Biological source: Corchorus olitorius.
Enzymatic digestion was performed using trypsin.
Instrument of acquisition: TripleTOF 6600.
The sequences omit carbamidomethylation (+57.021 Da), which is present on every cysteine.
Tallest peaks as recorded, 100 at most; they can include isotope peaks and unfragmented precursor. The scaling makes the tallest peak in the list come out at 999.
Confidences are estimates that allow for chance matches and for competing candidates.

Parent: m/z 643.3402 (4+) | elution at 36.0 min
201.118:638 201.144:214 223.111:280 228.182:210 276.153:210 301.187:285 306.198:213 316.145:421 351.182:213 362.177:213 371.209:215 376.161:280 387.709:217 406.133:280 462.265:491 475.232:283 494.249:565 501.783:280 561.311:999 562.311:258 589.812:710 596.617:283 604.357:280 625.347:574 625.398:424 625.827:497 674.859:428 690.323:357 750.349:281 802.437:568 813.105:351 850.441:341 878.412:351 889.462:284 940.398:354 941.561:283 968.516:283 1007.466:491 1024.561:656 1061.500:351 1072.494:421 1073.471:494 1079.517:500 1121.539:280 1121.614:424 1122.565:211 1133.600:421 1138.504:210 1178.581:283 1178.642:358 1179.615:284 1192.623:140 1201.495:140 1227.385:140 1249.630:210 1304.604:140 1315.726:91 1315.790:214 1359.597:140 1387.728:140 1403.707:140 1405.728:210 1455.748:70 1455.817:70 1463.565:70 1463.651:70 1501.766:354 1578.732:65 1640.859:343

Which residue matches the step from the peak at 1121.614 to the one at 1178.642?
Gap: 57.028 | Match: glycine (G) | Residue mass: 57.021

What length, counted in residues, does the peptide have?
Residue count: 23.

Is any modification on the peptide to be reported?
Modifications to report: none.

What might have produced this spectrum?
#1 SLDVVTHHIYNLGPGVDQHLVEK (confidence 99%)

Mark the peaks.
276.153 y2; 625.347 y5; 1024.561 y9; 1121.614 y10; 561.311 y10++; 1178.642 y11; 589.812 y11++; 1405.728 y13; 201.118 b2; 316.145 b3; 889.462 b8; 501.783 b9++; 802.437 b15++; 850.441 y7-H2O; 1387.728 y13-H2O

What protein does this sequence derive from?
Glycoside hydrolase, family 79 (COLO4_33375, A0A1R3GUK2), residues 267 to 289.